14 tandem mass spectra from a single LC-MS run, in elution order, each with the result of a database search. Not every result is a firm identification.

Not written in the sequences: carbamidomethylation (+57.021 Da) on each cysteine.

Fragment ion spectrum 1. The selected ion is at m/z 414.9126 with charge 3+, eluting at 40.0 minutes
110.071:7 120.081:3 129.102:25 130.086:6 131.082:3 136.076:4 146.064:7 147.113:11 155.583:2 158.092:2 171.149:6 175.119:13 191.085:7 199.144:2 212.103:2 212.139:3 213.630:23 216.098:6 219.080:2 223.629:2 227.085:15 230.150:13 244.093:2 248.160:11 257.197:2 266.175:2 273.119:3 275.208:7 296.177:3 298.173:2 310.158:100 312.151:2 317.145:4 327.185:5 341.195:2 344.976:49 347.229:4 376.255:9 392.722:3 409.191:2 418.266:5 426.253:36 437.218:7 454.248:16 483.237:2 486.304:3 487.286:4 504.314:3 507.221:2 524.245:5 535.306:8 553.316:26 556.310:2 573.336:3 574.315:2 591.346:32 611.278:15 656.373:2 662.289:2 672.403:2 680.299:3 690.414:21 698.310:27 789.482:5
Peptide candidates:
#1 K(bio)VVVSQTKK, fairly confident, 90%
Mods: biotinylation on K1
Monoisotopic mass: 1241.7166 Da
Protein: Nucleolin (Ncl, P09405)
Position in protein: 63-71
Taxon: Mus musculus
Observed mass: 1241.716 Da
Matched peaks: {"129.10": "y_1-H2O", "130.09": "y_1-NH3", "147.11": "y_1", "257.20": "y_2-H2O", "275.21": "y_2", "296.18": "y_5^2", "317.15": "internal SQT", "327.19": "a_1", "376.26": "y_3", "426.25": "a_2", "437.22": "b_2-NH3", "454.25": "b_2", "486.30": "y_4-H2O", "487.29": "y_4-NH3", "504.31": "y_4", "535.31": "b_3-H2O", "553.32": "b_3", "573.34": "y_5-H2O", "574.32": "y_5-NH3", "591.35": "y_5", "672.40": "y_6-H2O", "690.41": "y_6", "789.48": "y_7"}

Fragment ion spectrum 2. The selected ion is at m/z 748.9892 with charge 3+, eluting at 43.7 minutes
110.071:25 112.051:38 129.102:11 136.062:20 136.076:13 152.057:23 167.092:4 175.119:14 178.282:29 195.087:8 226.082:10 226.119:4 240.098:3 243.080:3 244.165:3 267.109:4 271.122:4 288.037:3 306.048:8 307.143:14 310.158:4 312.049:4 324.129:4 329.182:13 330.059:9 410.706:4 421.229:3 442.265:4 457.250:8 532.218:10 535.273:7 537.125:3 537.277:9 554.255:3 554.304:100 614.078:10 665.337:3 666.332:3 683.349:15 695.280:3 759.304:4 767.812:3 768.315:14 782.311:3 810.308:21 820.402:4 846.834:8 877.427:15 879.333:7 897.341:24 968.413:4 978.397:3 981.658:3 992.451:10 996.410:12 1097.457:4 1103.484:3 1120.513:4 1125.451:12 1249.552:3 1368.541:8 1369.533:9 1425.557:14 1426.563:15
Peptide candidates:
#1 MREDYDSVEQDGHEPGPQR, leaning, 75%
#2 none of these, doubtful, 25%
Observed mass: 2243.946 Da
Matched peaks: {"110.07": "imm. H", "136.08": "imm. Y", "167.09": "internal GH-CO", "175.12": "y_1", "195.09": "internal GH", "226.12": "internal PQ", "267.11": "internal HE", "271.12": "b_2-NH3", "324.13": "internal GHE", "410.71": "y_7^2", "457.25": "y_4", "532.22": "b_4", "537.28": "y_5-NH3", "554.30": "y_5", "665.34": "y_6-H2O", "683.35": "y_6", "695.28": "b_5", "782.31": "a_6", "810.31": "b_6", "820.40": "y_7", "877.43": "y_8", "879.33": "b_7-H2O", "897.34": "b_7", "968.41": "a_8", "978.40": "b_8-H2O", "992.45": "y_9", "996.41": "b_8", "1097.46": "a_9", "1103.48": "y_10-NH3", "1120.51": "y_10", "1125.45": "b_9", "1249.55": "y_11", "1368.54": "b_11", "1369.53": "b_11+i", "1425.56": "b_12", "1426.56": "b_12+i"}

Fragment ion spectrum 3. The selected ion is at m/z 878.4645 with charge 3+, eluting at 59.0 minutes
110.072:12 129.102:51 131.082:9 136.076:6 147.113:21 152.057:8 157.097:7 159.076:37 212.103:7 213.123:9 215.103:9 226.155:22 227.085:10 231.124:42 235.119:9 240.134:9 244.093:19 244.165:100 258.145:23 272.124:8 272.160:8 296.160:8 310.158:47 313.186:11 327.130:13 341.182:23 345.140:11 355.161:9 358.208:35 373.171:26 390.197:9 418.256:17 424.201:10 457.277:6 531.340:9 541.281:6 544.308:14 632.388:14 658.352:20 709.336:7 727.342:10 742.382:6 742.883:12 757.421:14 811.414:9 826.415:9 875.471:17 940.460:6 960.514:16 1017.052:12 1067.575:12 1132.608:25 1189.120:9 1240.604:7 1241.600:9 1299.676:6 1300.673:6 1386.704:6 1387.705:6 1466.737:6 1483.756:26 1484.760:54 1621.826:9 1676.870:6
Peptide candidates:
#1 TGVDQTLGLKHPSTSK(bio)VNSVNPK, fairly confident, 85%
#2 none of these, doubtful, 15%
Mods: biotinylation on K16
Monoisotopic mass: 2632.3643 Da
Protein: Zinc finger protein 280C (Znf280c, Q6P3Y5)
Position in protein: 171-193
Taxon: Mus musculus
Observed mass: 2632.372 Da
Matched peaks: {"110.07": "imm. H", "129.10": "y_1-H2O", "131.08": "a_2", "147.11": "y_1", "157.10": "internal GV", "159.08": "b_2", "212.10": "internal NP", "215.10": "internal VD", "226.16": "y_2-H2O", "235.12": "internal HP", "240.13": "b_3-H2O", "244.09": "internal DQ", "244.17": "y_2", "258.15": "b_3", "272.12": "internal GVD", "272.16": "internal TLG", "327.13": "internal DQT-H2O", "341.18": "y_3-NH3", "345.14": "internal DQT", "355.16": "b_4-H2O", "358.21": "y_3", "373.17": "b_4", "457.28": "y_4", "541.28": "internal SK(bio)V", "544.31": "y_5", "658.35": "y_6", "727.34": "internal PSTSK(bio)", "742.38": "y_12^2", "757.42": "y_7", "826.42": "internal PSTSK(bio)V", "1132.61": "b_11-H2O", "1299.68": "y_10", "1300.67": "y_10+i", "1386.70": "y_11", "1387.71": "y_11+i", "1466.74": "y_12-NH3", "1483.76": "y_12"}

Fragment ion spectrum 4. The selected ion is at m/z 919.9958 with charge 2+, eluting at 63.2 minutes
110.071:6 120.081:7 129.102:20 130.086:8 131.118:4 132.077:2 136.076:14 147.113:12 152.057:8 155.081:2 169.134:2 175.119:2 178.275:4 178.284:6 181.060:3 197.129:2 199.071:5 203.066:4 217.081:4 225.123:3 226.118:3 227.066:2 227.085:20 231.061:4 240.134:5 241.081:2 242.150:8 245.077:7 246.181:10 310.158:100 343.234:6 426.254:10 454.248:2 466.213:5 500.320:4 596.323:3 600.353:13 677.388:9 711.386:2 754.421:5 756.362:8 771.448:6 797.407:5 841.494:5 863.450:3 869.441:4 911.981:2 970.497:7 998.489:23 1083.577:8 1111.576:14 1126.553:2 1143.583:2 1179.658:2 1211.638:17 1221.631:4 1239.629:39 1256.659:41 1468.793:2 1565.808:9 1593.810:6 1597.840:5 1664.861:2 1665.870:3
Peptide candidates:
#1 IQEDNRLELQK(bio)VK, fairly confident, 90%
Mods: biotinylation on K11
Monoisotopic mass: 1837.9720 Da
Protein: Splicing factor Cactin (Cactin, Q9CS00)
Position in protein: 258-270
Taxon: Mus musculus
Observed mass: 1837.977 Da
Matched peaks: {"129.10": "y_1-H2O", "130.09": "y_1-NH3", "147.11": "y_1", "225.12": "b_2-NH3", "242.15": "b_2", "246.18": "y_2", "596.32": "internal LQK(bio)", "600.35": "y_3", "677.39": "y_9^2", "711.39": "y_4-NH3", "756.36": "b_6", "797.41": "b_11^2", "841.49": "y_5", "863.45": "y_12^2", "869.44": "b_7", "970.50": "a_8", "998.49": "b_8", "1083.58": "a_9", "1111.58": "b_9", "1211.64": "a_10", "1221.63": "b_10-H2O", "1239.63": "b_10", "1468.79": "y_10", "1565.81": "a_11", "1593.81": "b_11", "1597.84": "y_11"}

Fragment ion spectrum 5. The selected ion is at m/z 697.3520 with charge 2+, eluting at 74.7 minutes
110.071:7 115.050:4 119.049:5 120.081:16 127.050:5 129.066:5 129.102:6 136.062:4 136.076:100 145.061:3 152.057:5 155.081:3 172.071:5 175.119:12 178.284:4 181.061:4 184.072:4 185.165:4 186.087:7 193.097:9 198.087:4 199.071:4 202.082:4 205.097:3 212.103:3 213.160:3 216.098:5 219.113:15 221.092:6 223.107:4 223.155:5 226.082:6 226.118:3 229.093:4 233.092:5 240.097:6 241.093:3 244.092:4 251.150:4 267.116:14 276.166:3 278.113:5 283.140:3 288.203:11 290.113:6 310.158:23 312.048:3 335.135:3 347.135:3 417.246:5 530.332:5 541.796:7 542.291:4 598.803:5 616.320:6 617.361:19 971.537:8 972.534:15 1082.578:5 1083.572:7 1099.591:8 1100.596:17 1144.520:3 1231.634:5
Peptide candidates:
#1 YMQK(bio)SLELR, fairly confident, 90%
Mods: biotinylation on K4
Monoisotopic mass: 1392.6894 Da
Protein: Tetratricopeptide repeat protein 14 (Ttc14, Q9CSP9)
Position in protein: 427-435
Taxon: Mus musculus
Observed mass: 1392.689 Da
Matched peaks: {"136.08": "imm. Y", "175.12": "y_1", "267.12": "a_2", "288.20": "y_2", "417.25": "y_3", "530.33": "y_4", "617.36": "y_5", "971.54": "y_6", "1099.59": "y_7"}

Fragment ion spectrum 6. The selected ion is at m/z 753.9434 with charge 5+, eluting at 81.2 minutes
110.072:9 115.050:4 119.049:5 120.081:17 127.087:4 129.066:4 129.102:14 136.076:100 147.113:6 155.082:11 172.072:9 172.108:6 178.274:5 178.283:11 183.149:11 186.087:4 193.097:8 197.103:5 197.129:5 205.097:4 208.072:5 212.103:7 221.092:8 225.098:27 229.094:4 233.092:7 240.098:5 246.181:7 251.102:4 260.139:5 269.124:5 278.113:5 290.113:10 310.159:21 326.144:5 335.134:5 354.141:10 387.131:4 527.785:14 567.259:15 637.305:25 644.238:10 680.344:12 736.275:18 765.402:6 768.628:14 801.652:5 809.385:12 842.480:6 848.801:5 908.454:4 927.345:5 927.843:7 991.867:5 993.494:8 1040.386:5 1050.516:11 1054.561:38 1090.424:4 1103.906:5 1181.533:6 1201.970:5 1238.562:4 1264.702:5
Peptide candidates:
#1 SHETDGGSAHGDEEDDGPHFEPVVPLPDK(bio)IEVK, tentative, 40%
#2 none of these, tentative, 60%
Observed mass: 3764.681 Da
Matched peaks: {"110.07": "imm. H", "120.08": "imm. F", "129.10": "y_1-H2O", "147.11": "y_1", "197.10": "a_2", "225.10": "b_2", "246.18": "y_2", "326.14": "a_3", "354.14": "b_3", "527.79": "y_7^2", "567.26": "internal PDK(bio)", "644.24": "b_19^3", "680.34": "internal LPDK(bio)", "736.28": "b_21^3", "768.63": "b_22^3", "801.65": "b_23^3", "809.39": "internal PDK(bio)IE", "842.48": "y_5", "848.80": "b_17^2", "908.45": "internal PDK(bio)IEV", "1054.56": "y_7", "1103.91": "b_21^2", "1201.97": "b_23^2", "1264.70": "y_9"}

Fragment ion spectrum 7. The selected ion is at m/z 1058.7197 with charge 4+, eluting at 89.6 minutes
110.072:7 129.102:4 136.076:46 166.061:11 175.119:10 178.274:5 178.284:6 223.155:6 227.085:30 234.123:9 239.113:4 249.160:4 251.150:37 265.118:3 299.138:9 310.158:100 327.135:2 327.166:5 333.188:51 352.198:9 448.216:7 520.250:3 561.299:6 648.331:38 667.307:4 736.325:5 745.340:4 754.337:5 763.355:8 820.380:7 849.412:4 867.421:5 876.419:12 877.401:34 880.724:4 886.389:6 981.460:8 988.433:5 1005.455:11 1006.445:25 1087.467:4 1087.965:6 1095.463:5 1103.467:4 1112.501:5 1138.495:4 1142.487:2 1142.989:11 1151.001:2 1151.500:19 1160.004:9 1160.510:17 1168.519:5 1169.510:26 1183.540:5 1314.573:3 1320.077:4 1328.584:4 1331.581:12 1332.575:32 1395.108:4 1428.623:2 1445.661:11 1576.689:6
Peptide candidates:
#1 IHTGEESLNMANMESHSGTFQK(bio)MIYYEGGN(deam)SLDGTR, fairly confident, 90%
Mods: biotinylation on K22 and deamidation on N30
Monoisotopic mass: 4230.8391 Da
Protein: Zinc finger protein 62 (Zfp62, Q8C827)
Position in protein: 851-886
Taxon: Mus musculus
Observed mass: 4230.850 Da
Matched peaks: {"110.07": "imm. H", "136.08": "imm. Y", "175.12": "y_1", "223.16": "a_2", "239.11": "internal HT", "251.15": "b_2", "299.14": "internal YY-CO", "327.14": "internal YY", "333.19": "y_3", "352.20": "b_3", "448.22": "y_4", "520.25": "b_5-H2O", "561.30": "y_5", "648.33": "y_6", "667.31": "b_6", "736.33": "b_7-H2O", "754.34": "b_7", "763.36": "y_7", "820.38": "y_8", "849.41": "b_8-H2O", "867.42": "b_8", "877.40": "y_9", "981.46": "b_9", "988.43": "y_10-H2O", "1006.45": "y_10", "1087.47": "b_20^2", "1087.97": "b_20^2+i", "1112.50": "b_10", "1142.49": "b_21-H2O^2", "1142.99": "b_21-NH3^2", "1151.50": "b_21^2", "1169.51": "y_11", "1183.54": "b_11", "1320.08": "b_22-NH3^2", "1328.58": "b_22^2", "1332.58": "y_12", "1428.62": "b_13", "1445.66": "y_13", "1576.69": "y_14"}

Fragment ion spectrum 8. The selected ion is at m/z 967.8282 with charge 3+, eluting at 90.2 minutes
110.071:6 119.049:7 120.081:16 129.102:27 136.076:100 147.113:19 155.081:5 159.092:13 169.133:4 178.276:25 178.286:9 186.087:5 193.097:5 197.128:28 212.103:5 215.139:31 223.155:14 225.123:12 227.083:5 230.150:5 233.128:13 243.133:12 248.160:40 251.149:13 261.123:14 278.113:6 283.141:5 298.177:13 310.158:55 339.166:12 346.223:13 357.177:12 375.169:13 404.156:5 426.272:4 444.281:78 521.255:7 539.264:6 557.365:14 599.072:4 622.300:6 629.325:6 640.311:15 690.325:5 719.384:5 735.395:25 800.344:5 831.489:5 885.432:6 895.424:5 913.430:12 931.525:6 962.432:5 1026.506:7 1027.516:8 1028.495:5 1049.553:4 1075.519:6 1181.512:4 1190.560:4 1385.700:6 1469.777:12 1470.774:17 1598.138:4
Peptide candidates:
#1 ELNPYWKDGGTGLPSK(bio)TCILPVTK isolated at M+1, tentative, 40%
#2 none of these, tentative, 60%
Observed mass: 2900.463 Da (M+1 peak)
Matched peaks: {"129.10": "y_1-H2O", "136.08": "imm. Y", "147.11": "y_1", "159.09": "imm. W", "169.13": "internal PV-CO", "197.13": "internal PV", "212.10": "internal NP", "215.14": "a_2", "225.12": "b_2-H2O", "230.15": "y_2-H2O", "233.13": "internal PY-CO", "243.13": "b_2", "248.16": "y_2", "261.12": "internal PY", "298.18": "internal LPS", "339.17": "b_3-H2O", "357.18": "b_3", "375.17": "internal NPY", "426.27": "y_4-H2O", "444.28": "y_4", "521.26": "internal PSK(bio)-H2O", "539.26": "internal PSK(bio)", "557.37": "y_5", "640.31": "internal PSK(bio)T", "690.33": "internal PYWKD", "735.40": "y_11^2", "800.34": "internal PSK(bio)TC", "913.43": "internal PSK(bio)TCI", "931.53": "y_8", "1049.55": "y_18^2", "1469.78": "y_11", "1470.77": "y_11+i"}

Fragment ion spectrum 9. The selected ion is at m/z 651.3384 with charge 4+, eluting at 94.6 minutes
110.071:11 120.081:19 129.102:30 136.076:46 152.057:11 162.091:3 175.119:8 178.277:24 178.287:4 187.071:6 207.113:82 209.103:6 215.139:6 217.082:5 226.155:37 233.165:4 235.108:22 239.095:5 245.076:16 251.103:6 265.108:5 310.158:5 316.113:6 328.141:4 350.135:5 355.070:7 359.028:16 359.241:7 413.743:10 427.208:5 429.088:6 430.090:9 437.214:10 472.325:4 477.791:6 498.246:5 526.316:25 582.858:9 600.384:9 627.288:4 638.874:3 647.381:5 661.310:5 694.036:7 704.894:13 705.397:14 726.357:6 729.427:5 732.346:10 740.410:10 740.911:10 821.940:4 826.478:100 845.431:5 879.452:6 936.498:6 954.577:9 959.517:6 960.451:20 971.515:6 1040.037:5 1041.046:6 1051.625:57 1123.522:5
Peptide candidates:
#1 SFVW(kyn)HALDYADELPKPEQLAIR, fairly confident, 85%
#2 none of these, doubtful, 15%
Mods: oxidation to kynurenine on W4
Monoisotopic mass: 2601.3227 Da
Protein: E3 SUMO-protein ligase RanBP2 (Ranbp2, Q9ERU9)
Position in protein: 1257-1278
Taxon: Mus musculus
Observed mass: 2601.324 Da
Matched peaks: {"110.07": "imm. H", "120.08": "imm. F", "136.08": "imm. Y", "175.12": "y_1", "187.07": "internal AD", "207.11": "a_2", "209.10": "internal HA", "217.08": "internal DE-CO", "226.16": "internal PK", "235.11": "b_2", "245.08": "internal DE", "316.11": "internal ADE", "328.14": "internal W(kyn)H", "350.14": "internal DYA", "359.24": "y_3", "413.74": "y_7^2", "427.21": "internal VW(kyn)H", "437.21": "internal HALD", "472.33": "y_4", "477.79": "y_8^2", "498.25": "internal VW(kyn)HA", "526.32": "y_9^2", "582.86": "y_10^2", "600.38": "y_5", "647.38": "y_11^2", "661.31": "b_5", "704.89": "y_12^2", "705.40": "y_12^2+i", "729.43": "y_6", "732.35": "b_6", "740.41": "y_13^2", "740.91": "y_13^2+i", "821.94": "y_14^2", "826.48": "y_7", "845.43": "b_7", "879.45": "y_15^2", "954.58": "y_8", "960.45": "b_8", "971.52": "y_17^2", "1051.63": "y_9", "1123.52": "b_9"}

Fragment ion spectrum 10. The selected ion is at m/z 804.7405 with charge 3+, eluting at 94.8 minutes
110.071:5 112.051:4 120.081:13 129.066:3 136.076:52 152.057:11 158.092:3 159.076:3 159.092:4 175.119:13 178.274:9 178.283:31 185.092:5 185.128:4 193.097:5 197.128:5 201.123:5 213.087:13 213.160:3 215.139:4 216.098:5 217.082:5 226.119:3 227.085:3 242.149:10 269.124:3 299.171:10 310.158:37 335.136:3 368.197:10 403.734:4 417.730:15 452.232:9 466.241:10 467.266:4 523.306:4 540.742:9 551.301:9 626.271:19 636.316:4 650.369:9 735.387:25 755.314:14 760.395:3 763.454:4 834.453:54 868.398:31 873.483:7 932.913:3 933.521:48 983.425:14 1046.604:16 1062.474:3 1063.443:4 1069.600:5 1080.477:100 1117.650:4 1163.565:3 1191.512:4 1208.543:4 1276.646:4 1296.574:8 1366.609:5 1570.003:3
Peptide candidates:
#1 VPSPK(bio)VVLASQPDLECGFSR, fairly confident, 85%
#2 none of these, doubtful, 15%
Mods: biotinylation on K5
Monoisotopic mass: 2411.1977 Da
Protein: Cleavage and polyadenylation specificity factor subunit 2 (Cpsf2, O35218)
Position in protein: 320-339
Taxon: Mus musculus
Observed mass: 2411.200 Da
Matched peaks: {"120.08": "imm. F", "158.09": "y_1-NH3", "159.08": "internal AS", "175.12": "y_1", "185.09": "internal PS", "185.13": "internal LA", "197.13": "b_2", "213.09": "internal PD", "213.16": "internal VL", "216.10": "internal SQ", "226.12": "internal QP", "368.20": "b_5^2", "417.73": "b_6^2", "452.23": "internal PK(bio)", "466.24": "y_4", "467.27": "b_7^2", "540.74": "y_9^2", "551.30": "internal PK(bio)V", "626.27": "y_5", "636.32": "internal PSPK(bio)", "650.37": "internal PK(bio)VV", "735.39": "b_5", "755.31": "y_6", "763.45": "internal PK(bio)VVL", "834.45": "b_6", "868.40": "y_7", "933.52": "b_7", "983.43": "y_8", "1046.60": "b_8", "1062.47": "y_9-H2O", "1063.44": "y_9-NH3", "1080.48": "y_9", "1117.65": "b_9", "1191.51": "y_10-NH3", "1208.54": "y_10", "1366.61": "y_12"}

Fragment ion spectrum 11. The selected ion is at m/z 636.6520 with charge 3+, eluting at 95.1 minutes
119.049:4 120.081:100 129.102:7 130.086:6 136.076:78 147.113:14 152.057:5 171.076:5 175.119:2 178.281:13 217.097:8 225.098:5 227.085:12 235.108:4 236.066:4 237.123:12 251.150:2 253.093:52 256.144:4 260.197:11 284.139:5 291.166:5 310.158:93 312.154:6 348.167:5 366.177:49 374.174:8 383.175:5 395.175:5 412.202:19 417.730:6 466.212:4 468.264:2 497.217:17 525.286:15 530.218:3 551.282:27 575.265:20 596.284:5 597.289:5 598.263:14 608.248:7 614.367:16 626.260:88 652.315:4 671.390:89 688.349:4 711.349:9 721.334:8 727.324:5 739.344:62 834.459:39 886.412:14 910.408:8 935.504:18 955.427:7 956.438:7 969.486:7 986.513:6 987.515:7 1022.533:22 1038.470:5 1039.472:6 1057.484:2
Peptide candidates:
#1 DHIMEIFSTYGK(bio)IK, fairly confident, 90%
Mods: biotinylation on K12
Monoisotopic mass: 1906.9321 Da
Protein: RNA-binding protein with serine-rich domain 1 (Rnps1, Q99M28)
Position in protein: 175-188
Taxon: Mus musculus
Observed mass: 1906.934 Da
Matched peaks: {"120.08": "imm. F", "129.10": "y_1-H2O", "130.09": "y_1-NH3", "136.08": "imm. Y", "147.11": "y_1", "217.10": "internal FS-H2O", "225.10": "a_2", "235.11": "internal FS", "251.15": "internal HI", "253.09": "b_2", "260.20": "y_2", "348.17": "b_3-H2O", "366.18": "b_3", "374.17": "internal IME", "412.20": "internal GK(bio)", "417.73": "y_5^2", "468.26": "internal K(bio)I", "497.22": "b_4", "525.29": "internal GK(bio)I", "575.27": "internal YGK(bio)", "598.26": "a_5", "608.25": "b_5-H2O", "614.37": "y_3", "626.26": "b_5", "671.39": "y_4", "688.35": "internal YGK(bio)I", "711.35": "a_6", "721.33": "b_6-H2O", "739.34": "b_6", "834.46": "y_5", "886.41": "b_7", "935.50": "y_6", "955.43": "b_8-H2O", "956.44": "b_8-H2O+i", "1022.53": "y_7"}

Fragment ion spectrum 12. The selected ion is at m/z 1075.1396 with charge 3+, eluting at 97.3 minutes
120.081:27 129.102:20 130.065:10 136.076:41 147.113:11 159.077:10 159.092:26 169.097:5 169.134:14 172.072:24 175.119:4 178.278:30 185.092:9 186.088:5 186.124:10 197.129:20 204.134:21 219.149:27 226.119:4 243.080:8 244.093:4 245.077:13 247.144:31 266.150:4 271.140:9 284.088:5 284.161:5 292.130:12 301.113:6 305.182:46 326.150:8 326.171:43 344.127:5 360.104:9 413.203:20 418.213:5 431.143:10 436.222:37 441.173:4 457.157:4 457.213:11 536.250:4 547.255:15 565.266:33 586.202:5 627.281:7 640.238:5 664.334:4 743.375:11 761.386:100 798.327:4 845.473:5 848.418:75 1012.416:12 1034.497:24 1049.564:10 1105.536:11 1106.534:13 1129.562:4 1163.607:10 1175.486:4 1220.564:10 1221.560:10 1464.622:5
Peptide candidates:
#1 VFAW(diox)GM(ox)GTNYQLGTGQDEDAWSPVEMTGK, fairly confident, 85%
#2 none of these, doubtful, 15%
Mods: dioxidation on W4 and oxidation on M6
Monoisotopic mass: 3222.3910 Da
Protein: Regulator of chromosome condensation (Rcc1, Q8VE37)
Position in protein: 366-394
Taxon: Mus musculus
Observed mass: 3222.397 Da
Matched peaks: {"120.08": "imm. F", "129.10": "y_1-H2O", "136.08": "imm. Y", "147.11": "y_1", "159.08": "internal GT", "159.09": "imm. W", "169.13": "internal PV-CO", "185.09": "internal SP", "186.09": "internal GQ", "186.12": "y_2-H2O", "197.13": "internal PV", "204.13": "y_2", "219.15": "a_2", "244.09": "internal QD", "245.08": "internal DE", "247.14": "b_2", "266.15": "internal SPV-H2O", "284.16": "internal SPV", "292.13": "internal YQ", "301.11": "internal GQD", "305.18": "y_3", "326.17": "internal PVE", "360.10": "internal DED", "413.20": "internal SPVE", "418.21": "y_4-H2O", "431.14": "internal DEDA", "436.22": "y_4", "457.21": "internal PVEM", "536.25": "b_4", "547.26": "y_5-H2O", "565.27": "y_5", "664.33": "y_6", "743.38": "y_7-H2O", "761.39": "y_7", "848.42": "y_8", "1012.42": "b_9", "1034.50": "y_9", "1105.54": "y_10", "1106.53": "y_10+i", "1175.49": "b_10", "1220.56": "y_11", "1221.56": "y_11+i", "1464.62": "y_13"}

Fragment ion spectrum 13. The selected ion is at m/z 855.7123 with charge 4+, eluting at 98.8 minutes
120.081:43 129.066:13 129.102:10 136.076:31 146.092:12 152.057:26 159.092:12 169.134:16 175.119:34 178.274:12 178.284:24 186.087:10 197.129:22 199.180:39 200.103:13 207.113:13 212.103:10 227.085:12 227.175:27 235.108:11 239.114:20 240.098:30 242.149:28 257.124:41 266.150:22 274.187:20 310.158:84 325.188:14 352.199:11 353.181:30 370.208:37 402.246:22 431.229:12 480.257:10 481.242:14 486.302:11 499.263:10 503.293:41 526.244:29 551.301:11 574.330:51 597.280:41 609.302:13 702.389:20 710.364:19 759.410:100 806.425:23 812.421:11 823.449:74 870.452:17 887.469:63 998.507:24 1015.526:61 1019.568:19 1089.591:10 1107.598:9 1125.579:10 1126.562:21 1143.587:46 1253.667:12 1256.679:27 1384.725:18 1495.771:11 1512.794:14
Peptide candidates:
#1 LIAGNK(bio)PVSFLTAQQLQQLQQQGQATQVR, fairly confident, 90%
Mods: biotinylation on K6
Monoisotopic mass: 3418.8143 Da
Protein: Nuclear factor related to kappa-B-binding protein (Nfrkb, Q6PIJ4)
Position in protein: 1229-1257
Taxon: Mus musculus
Observed mass: 3418.820 Da
Matched peaks: {"120.08": "imm. F", "129.07": "internal AG", "169.13": "internal PV-CO", "175.12": "y_1", "186.09": "internal QG", "197.13": "internal PV", "199.18": "a_2", "200.10": "internal AQ", "207.11": "internal SF-CO", "227.18": "b_2", "235.11": "internal SF", "242.15": "internal QL", "257.12": "internal QQ", "274.19": "y_2", "370.21": "internal QQL", "402.25": "y_3", "431.23": "internal PVSF", "499.26": "y_9-H2O^2", "503.29": "y_4", "526.24": "internal GNK(bio)", "551.30": "internal K(bio)PV", "574.33": "y_5", "597.28": "internal AGNK(bio)", "702.39": "y_6", "759.41": "y_7", "806.43": "b_6-NH3", "823.45": "b_6", "887.47": "y_8", "998.51": "y_9-NH3", "1015.53": "y_9", "1019.57": "b_8", "1125.58": "y_10-H2O", "1126.56": "y_10-NH3", "1143.59": "y_10", "1253.67": "b_10", "1256.68": "y_11", "1384.73": "y_12", "1495.77": "y_13-NH3", "1512.79": "y_13"}

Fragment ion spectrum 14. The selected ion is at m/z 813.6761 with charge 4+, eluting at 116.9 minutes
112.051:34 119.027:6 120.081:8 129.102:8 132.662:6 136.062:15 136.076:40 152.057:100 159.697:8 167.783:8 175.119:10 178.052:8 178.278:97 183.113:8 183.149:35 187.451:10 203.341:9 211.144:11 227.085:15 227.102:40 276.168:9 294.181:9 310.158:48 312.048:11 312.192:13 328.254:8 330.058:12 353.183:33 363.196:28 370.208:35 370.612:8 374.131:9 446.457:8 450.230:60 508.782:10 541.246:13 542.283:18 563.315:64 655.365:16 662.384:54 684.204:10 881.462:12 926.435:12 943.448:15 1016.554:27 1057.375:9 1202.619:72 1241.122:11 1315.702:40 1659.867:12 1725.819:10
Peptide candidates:
#1 QLQVTNSGDIPEPITTEILGEK(bio)VLSSTR, tentative, 40%
#2 none of these, tentative, 60%
Observed mass: 3250.675 Da
Matched peaks: {"175.12": "y_1", "183.15": "internal IP-CO", "211.14": "internal IP", "227.10": "internal PE", "276.17": "y_2", "294.18": "internal PIT-H2O", "312.19": "internal PIT", "353.18": "b_3-NH3", "363.20": "y_3", "370.21": "b_3", "374.13": "internal NSGD", "450.23": "y_4", "508.78": "y_7^2", "541.25": "internal GEK(bio)", "542.28": "internal PITTE", "563.32": "y_5", "655.37": "internal PITTEI", "662.38": "y_6", "943.45": "b_9", "1016.55": "y_7", "1202.62": "y_9", "1315.70": "y_10"}

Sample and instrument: Sample source (organism): Mus musculus. Enzymatic digestion was performed using trypsin. The spectra come from LTQ Orbitrap, and fragmentation was by HCD.